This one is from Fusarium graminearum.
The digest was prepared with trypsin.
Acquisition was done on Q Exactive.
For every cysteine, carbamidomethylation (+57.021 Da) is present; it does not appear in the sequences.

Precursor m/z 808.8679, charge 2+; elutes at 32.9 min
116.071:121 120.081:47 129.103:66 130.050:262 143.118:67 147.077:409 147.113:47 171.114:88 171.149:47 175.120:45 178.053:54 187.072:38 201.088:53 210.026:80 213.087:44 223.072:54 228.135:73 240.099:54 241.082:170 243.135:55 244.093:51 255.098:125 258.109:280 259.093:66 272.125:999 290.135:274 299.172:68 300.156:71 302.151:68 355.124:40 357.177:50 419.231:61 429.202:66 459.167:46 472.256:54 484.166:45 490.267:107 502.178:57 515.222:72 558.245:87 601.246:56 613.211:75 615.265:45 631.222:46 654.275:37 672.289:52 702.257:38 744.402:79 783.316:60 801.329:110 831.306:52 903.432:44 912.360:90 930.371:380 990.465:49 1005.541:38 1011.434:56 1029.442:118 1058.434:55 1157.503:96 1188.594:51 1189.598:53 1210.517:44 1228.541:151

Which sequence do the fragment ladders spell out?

The precursor ion (m/z 808.8679, charge 2+) has a neutral mass of 1615.721 Da.

b ions: N-terminus first, starting mass one proton (1.007):
b2 171.114: +170.107 = a gap (could be A + V, or G + L/I, in either order)
b3 300.156: +129.042 = E
b4 429.202: +129.046 = E
b5 558.245: +129.043 = E
b6 615.265: +57.020 = G
b7 672.289: +57.024 = G
b8 801.329: +129.040 = E
b9 930.371: +129.042 = E
b10 1029.442: +99.071 = V
b11 1157.503: +128.061 = Q
b12 1228.541: +71.038 = A
Taking water and the last b ion from MH+ leaves 370.18 = an unassigned stretch

The steps fix {170.107}EEEGGEEVQA{370.18}, where a mass stands for residues that they leave open.

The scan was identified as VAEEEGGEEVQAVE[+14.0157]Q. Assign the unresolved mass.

170.107 Da is VA, whose residues add up to 170.106.
370.18 Da is VE[+14.0157]Q, whose residues add up to 370.185.
Its calculated mass is 1615.721 Da, and the precursor gives 1615.721.

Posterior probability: 90%
Ion assignments: y1-NH3 (130.050), a2 (143.118), y1 (147.077), b2 (171.114), internal EG (187.072), internal AE (201.088), internal VQ (228.135), internal EE-H2O (241.082), internal VE[+14.0157] (243.135), internal EGG (244.093), internal EE (259.093), y2-H2O (272.125), y2 (290.135), internal VQA (299.172), b3 (300.156), internal EVQ (357.177), b4 (429.202), b5 (558.245), b6 (615.265), b7-H2O (654.275), b7 (672.289), b8-H2O (783.316), b8 (801.329), b9-H2O (912.360), b9 (930.371), b10-H2O (1011.434), b10 (1029.442), b11 (1157.503), b12-H2O (1210.517), b12 (1228.541)